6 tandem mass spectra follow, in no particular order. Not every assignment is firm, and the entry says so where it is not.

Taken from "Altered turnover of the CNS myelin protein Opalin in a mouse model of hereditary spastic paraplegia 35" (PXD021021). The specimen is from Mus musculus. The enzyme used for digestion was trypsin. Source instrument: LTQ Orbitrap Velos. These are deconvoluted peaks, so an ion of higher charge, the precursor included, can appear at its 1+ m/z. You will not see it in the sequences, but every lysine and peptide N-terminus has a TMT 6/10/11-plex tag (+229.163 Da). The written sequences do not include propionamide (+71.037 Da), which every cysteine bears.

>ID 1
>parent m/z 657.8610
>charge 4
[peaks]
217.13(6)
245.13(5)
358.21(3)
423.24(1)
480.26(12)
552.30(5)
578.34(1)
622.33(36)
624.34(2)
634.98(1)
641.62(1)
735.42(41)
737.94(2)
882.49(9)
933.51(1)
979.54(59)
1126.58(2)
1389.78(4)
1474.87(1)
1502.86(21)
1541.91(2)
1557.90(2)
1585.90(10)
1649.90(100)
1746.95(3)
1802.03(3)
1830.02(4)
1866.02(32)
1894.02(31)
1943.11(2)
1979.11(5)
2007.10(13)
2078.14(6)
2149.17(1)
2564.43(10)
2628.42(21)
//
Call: RVDKEESSLM[Oxidation]PFLAAGFTR
Certainty: 99%
Precursor mass error: +0.1 ppm
Explained intensity: 93%
Ions assigned: 217.13 int(PF-28), 245.13 int(PF), 358.21 int(PFL), 423.24 y3, 480.26 y4, 622.33 y6, 735.42 y7, 882.49 y8, 979.54 y9, 1126.58 y10, 1389.78 b8, 1474.87 a9, 1502.86 b9, 1585.90 b10-64, 1649.90 b10, 1746.95 b11, 1830.02 b12-64, 1866.02 a12, 1894.02 b12, 1943.11 b13-64, 1979.11 a13, 2007.10 b13, 2078.14 b14, 2149.17 b15, 2628.42 p

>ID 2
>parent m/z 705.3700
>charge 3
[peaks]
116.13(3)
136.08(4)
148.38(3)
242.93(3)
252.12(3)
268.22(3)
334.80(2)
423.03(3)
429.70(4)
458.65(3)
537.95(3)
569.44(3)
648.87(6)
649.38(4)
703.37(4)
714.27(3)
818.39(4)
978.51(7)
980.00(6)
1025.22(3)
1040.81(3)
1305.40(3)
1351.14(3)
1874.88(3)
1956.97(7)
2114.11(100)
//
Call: ACLDDSYASGEGLKR
Certainty: 60%
Ions assigned: 136.08 imm Y, 648.87 y10^2, 703.37 b4, 818.39 b5

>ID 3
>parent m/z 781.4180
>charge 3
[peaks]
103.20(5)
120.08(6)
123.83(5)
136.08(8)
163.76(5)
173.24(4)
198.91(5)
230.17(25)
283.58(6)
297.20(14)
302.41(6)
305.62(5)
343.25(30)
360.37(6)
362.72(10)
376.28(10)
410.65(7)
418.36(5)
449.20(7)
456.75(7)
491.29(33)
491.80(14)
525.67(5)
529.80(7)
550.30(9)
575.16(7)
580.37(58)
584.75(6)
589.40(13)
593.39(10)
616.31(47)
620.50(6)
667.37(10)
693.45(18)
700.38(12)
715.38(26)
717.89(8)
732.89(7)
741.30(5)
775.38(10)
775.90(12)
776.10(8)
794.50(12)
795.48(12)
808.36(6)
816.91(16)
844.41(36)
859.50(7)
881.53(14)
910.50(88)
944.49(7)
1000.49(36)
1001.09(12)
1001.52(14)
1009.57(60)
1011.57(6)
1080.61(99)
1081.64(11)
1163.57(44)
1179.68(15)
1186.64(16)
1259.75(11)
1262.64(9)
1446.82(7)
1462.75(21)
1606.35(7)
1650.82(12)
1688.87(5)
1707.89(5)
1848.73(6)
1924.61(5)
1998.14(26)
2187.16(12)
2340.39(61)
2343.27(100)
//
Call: LLHMADVAVYGVEVPGTEGR
Certainty: 99%
Precursor mass error: +0.8 ppm
Explained intensity: 42%
Ions assigned: 136.08 imm Y, 230.17 cleaved tag, 297.20 b3^2, 343.25 b1, 362.72 b4^2, 449.20 int(YGVE), 593.39 b3, 616.31 y6, 700.38 b11^2, 715.38 y7, 795.48 b5, 844.41 y8, 910.50 b6, 1009.57 b7, 1080.61 b8, 1163.57 y11, 1179.68 b9, 1262.64 y12

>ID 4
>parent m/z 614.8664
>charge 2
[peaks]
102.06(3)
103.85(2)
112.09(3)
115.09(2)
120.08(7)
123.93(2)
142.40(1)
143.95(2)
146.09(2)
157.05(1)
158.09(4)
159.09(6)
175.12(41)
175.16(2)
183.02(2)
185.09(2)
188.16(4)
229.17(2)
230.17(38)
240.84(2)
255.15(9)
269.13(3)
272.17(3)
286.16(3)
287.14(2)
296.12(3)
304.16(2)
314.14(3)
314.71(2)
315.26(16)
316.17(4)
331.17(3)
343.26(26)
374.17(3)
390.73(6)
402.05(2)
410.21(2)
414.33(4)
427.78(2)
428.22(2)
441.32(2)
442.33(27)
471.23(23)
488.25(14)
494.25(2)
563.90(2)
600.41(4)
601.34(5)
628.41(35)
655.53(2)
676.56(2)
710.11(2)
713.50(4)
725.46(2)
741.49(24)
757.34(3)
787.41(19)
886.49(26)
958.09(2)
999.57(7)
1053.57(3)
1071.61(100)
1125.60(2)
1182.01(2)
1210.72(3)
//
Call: LVWIPSER
Certainty: 99%
Precursor mass error: +0.3 ppm
Explained intensity: 61%
Ions assigned: 102.06 imm E, 112.09 imm R-17, 158.09 y1-17, 159.09 imm W, 175.12 y1, 185.09 int(PS), 230.17 cleaved tag, 304.16 y2, 314.14 int(PSE), 315.26 a1, 343.26 b1, 374.17 y3-17, 414.33 a2, 442.33 b2, 471.23 y4-17, 488.25 y4, 600.41 a3, 601.34 y5, 628.41 b3, 713.50 a4, 741.49 b4, 787.41 y6, 886.49 y7

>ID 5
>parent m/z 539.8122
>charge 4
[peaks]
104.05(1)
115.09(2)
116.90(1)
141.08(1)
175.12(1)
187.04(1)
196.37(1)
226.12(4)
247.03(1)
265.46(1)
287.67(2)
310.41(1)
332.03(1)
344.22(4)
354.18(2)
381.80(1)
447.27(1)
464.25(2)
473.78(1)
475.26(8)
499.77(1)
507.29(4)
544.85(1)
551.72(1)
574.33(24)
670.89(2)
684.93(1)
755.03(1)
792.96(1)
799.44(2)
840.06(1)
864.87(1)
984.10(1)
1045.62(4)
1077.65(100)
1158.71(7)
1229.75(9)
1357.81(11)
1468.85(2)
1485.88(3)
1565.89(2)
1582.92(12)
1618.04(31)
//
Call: NMVPQQALVIRDGEK
Certainty: 99%
Precursor mass error: +0.4 ppm
Explained intensity: 36%
Ions assigned: 104.05 imm M, 344.22 b1, 354.18 int(PQQ), 473.78 y6^2, 475.26 b2, 574.33 b3, 799.44 b5, 1045.62 y7, 1158.71 y8, 1229.75 y9, 1357.81 y10, 1468.85 y11-17, 1485.88 y11, 1565.89 y12-17, 1582.92 y12

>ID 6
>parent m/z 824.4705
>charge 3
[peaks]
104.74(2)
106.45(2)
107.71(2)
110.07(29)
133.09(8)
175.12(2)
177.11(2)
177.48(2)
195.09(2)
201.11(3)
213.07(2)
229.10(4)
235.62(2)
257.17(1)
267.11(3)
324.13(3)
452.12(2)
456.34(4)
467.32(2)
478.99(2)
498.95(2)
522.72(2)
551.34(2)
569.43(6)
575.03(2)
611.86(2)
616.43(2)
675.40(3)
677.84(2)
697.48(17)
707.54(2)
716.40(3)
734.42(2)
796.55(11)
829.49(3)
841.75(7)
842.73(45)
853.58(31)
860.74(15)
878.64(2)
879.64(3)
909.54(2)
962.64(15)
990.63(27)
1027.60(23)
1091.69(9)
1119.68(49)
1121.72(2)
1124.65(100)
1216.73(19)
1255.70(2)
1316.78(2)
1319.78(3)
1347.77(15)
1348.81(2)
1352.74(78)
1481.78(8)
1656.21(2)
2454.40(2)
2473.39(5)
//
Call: LLIQVGHEPMPPTLGTNVLGR
Certainty: 99%
Precursor mass error: -1.5 ppm
Explained intensity: 78%
Ions assigned: 110.07 imm H, 175.12 y1, 195.09 int(GH), 201.11 int(PM-28), 229.10 int(PM), 267.11 int(HE), 324.13 int(GHE), 456.34 b2, 551.34 b8-18^2, 569.43 b3, 697.48 b4, 716.40 y7, 796.55 b5, 829.49 y8, 853.58 b6, 962.64 a7, 990.63 b7, 1027.60 y10, 1091.69 a8, 1119.68 b8, 1124.65 y11, 1216.73 b9, 1255.70 y12, 1319.78 a10, 1347.77 b10, 1352.74 y13, 1481.78 y14